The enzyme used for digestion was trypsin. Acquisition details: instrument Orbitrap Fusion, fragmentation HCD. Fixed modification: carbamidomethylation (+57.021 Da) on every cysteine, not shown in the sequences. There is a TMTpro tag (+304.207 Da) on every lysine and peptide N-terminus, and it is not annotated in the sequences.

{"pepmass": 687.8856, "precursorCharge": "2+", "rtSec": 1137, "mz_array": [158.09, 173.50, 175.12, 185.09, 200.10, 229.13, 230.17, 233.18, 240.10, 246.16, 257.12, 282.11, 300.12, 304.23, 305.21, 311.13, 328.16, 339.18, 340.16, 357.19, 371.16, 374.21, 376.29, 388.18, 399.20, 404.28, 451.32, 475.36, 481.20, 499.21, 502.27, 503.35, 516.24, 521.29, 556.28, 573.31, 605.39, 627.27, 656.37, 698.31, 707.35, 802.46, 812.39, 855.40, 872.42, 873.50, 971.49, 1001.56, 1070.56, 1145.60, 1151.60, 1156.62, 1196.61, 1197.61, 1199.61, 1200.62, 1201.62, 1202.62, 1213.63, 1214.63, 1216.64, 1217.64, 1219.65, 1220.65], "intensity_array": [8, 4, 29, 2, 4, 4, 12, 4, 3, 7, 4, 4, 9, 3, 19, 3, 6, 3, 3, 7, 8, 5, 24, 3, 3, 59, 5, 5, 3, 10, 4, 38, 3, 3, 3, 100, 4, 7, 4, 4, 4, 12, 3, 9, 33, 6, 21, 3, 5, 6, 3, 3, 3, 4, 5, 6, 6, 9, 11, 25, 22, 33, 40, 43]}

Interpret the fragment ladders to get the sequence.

The neutral mass of the precursor (m/z 687.8856, 2+) is 1373.757 Da.

In the y series, reading runs from the C-terminus and begins at water plus a proton (19.018):
y1 175.12: +156.10 = R
y2 246.16: +71.04 = A
y3 374.21: +128.05 = Q
y4 502.27: +128.06 = Q
y5 573.31: +71.04 = A
y 872.42: +299.11 = an unread stretch
y 971.49: +99.07 = V
Interval from the last y ion to the full peptide (MH+): 403.27 = V with the terminal +304.21

b ladder, read from the N-terminal end, beginning with a proton (1.007):
b1 404.28: +403.27 = V with the terminal +304.21
b2 503.35: +99.07 = V
b 802.46: +299.11 = an unread stretch
b 873.50: +71.04 = A
b 1001.56: +128.06 = Q
From the last b ion to the whole peptide (MH+ - H2O): 355.19 = an unread stretch

Partial sequence: VV[299.11]AQQAR.

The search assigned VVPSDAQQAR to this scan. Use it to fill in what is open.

PSD weighs 299.112, for the gap of 299.11.
Its calculated mass is 1373.759 Da, and the precursor gives 1373.757.

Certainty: 0.99
Fragment assignments: 158.09 is y1-17; 175.12 is y1; 185.09 is internal PS; 200.10 is internal AQ; 229.13 is y2-17; 246.16 is y2; 257.12 is internal QQ; 282.11 is internal PSD-18; 300.12 is internal PSD; 305.21 is whole tag; 328.16 is internal AQQ; 357.19 is y3-17; 371.16 is internal PSDA; 374.21 is y3; 376.29 is a1; 399.20 is internal AQQA; 404.28 is b1; 475.36 is a2; 499.21 is internal PSDAQ; 502.27 is y4; 503.35 is b2; 556.28 is y5-17; 573.31 is y5; 627.27 is internal PSDAQQ; 802.46 is b5; 855.40 is y8-17; 872.42 is y8; 873.50 is b6; 971.49 is y9; 1001.56 is b7